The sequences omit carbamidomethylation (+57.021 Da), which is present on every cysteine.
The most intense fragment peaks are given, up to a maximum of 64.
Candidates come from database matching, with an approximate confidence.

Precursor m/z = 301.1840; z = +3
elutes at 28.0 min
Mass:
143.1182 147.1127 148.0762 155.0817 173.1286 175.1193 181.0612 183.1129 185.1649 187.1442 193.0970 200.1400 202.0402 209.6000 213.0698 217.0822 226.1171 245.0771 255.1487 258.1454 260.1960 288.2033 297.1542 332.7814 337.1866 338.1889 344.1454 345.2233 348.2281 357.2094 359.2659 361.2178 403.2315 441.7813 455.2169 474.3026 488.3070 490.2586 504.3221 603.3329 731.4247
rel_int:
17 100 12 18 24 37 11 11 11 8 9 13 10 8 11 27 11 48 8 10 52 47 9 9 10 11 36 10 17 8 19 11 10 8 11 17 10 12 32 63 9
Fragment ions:
| m/z | ion |
|---|---|
| 147.1127 | y1 +K |
| 260.1960 | y2 +I |
| 359.2659 | y3 +V |
| 488.3070 | y4 +E |
| 603.3329 | y5 +D |
| 731.4247 | y6 +K |
| 357.2094 | y6-H2O²⁺ |
| 143.1182 | a2 |
| 344.1454 | internal DEV |
First choice: VAKDEVIK 99%
Monoisotopic mass: 900.5280 Da
Error: +2.4 ppm
Bond coverage: 6 of 7
Protein match: 3-alpha-hydroxysteroid dehydrogenase (Akr1c9, P23457)
Species: Rattus norvegicus
Observed mass: 900.530 Da
Order not shown by the fragments: V1-A2

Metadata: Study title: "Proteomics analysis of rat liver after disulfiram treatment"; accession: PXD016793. Species: Rattus norvegicus. Sample details: strain: Sprague-Dawley; material: liver; treatment: disulfiram; dose: 100 mg/kg body weight; medium: standard diet; time: 12 weeks. Proteins were subjected to digestion with trypsin. Tandem mass spectra were obtained on Q Exactive by means of HCD fragmentation.